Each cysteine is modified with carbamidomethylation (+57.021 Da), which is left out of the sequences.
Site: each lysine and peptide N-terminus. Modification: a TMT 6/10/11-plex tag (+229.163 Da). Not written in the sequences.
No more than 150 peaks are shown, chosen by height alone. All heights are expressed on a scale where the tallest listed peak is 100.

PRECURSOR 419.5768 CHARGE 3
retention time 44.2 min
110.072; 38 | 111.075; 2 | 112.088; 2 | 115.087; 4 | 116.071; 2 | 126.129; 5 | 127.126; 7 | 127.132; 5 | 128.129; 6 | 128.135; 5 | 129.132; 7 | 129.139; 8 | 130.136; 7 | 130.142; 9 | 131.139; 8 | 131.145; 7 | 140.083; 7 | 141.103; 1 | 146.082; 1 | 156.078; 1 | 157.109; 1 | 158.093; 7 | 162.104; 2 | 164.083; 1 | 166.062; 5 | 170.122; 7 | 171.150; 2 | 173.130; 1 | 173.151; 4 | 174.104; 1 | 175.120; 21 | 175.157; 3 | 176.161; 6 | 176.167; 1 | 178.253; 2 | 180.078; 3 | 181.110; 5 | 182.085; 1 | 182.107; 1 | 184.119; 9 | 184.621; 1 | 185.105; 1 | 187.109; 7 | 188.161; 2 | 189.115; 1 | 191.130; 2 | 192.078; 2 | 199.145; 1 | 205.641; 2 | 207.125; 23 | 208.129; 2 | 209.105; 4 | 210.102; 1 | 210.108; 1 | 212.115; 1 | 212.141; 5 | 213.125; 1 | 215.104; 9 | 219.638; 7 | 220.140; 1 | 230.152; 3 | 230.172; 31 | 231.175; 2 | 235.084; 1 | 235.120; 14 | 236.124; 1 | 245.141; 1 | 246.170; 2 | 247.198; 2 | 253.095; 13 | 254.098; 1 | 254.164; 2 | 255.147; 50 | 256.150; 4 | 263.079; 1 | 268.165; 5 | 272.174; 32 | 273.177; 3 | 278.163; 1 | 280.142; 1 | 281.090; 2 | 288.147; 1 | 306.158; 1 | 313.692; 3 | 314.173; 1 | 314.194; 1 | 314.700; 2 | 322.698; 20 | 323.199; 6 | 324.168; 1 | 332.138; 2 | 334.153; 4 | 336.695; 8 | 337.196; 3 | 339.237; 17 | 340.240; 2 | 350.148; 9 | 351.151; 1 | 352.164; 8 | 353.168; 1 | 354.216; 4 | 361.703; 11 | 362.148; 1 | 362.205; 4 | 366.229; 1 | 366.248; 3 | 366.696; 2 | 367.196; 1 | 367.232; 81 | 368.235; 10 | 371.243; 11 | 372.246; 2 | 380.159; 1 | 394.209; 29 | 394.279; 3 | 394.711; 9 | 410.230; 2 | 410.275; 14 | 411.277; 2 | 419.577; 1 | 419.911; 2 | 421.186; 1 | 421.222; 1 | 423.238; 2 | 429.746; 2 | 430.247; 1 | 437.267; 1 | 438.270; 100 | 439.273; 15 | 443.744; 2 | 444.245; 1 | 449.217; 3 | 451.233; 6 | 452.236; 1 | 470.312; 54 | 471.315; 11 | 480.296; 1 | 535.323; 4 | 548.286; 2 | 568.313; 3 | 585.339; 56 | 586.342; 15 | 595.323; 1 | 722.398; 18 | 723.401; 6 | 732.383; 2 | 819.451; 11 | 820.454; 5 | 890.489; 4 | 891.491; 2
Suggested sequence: HAPHDVVPR
Confidence in the match: 99%
Molecular formula: C53[13C]4H90N17[15N]O14
Precursor error: +7.7 ppm
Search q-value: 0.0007
From protein: ATPase (Dhaf_3692, B8FR21)
Residues: 226-234
Order taken from the database: none
What each peak is: y1 (175.120); y2 (272.174); y3 (371.243); y4 (470.312); y5 (585.339); y6 (722.398); y6 2+ (361.703); y7 (819.451); y7 2+ (410.230); y8 (890.489); b1 (367.232); b1 2+ (184.119); b2 (438.270); b2 2+ (219.638); b3 (535.323); b3 2+ (268.165); b4 2+ (336.695); b5 2+ (394.209); b6 2+ (443.744); y1-H2O (157.109); y1-NH3 (158.093); y2-H2O (254.164); y2-NH3 (255.147); y3-NH3 (354.216); y5-NH3 (568.313); a1 (339.237); a2 (410.275); prec 3+ (419.577); VV-CO internal (171.150); DV-CO internal (187.109); VV internal (199.145); PH-CO internal (207.125); DV internal (215.104); PH internal (235.120); HD internal (253.095); APH internal (306.158); DVV internal (314.173); PHD internal (350.148); HDV internal (352.164); APHD internal (421.186); PHDV internal (449.217); HDVV internal (451.233); PHDVV internal (548.286); imm. H (110.072); imm. R-NH3 (112.088); tag ion (230.172); reporter (126.129); reporter (127.126); reporter (127.132); reporter (128.129); reporter (128.135); reporter (129.132); reporter (129.139); reporter (130.136); reporter (130.142); reporter (131.139); reporter (131.145); imm. H 13C (111.075); b1 2+ 13C (184.621); PH-CO internal 13C (208.129); b2 2+ 13C (220.140); tag ion 13C (231.175); PH internal 13C (236.124); HD internal 13C (254.098); y2-NH3 13C (256.150); y2 13C (273.177); b4 2+ 13C (337.196); a1 13C (340.240); PHD internal 13C (351.151); HDV internal 13C (353.168); y6 2+ 13C (362.205); b1 13C (368.235); y3 13C (372.246); b5 2+ 13C (394.711); a2 13C (411.277); prec 3+ 13C (419.911); b2 13C (439.273); b6 2+ 13C (444.245); HDVV internal 13C (452.236); y4 13C (471.315); y5 13C (586.342); y6 13C (723.401); y7 13C (820.454); y8 13C (891.491)

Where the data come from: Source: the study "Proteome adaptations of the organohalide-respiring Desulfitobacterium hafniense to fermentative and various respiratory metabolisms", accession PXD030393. The sample derives from Desulfitobacterium hafniense DCB-2. Sample conditions: strain: DCB-2; material: cells; extract: OFF-Gel peptide fraction; fraction: 10. Protein digestion was performed with trypsin. Acquisition details: instrument Orbitrap Fusion Lumos, fragmentation HCD.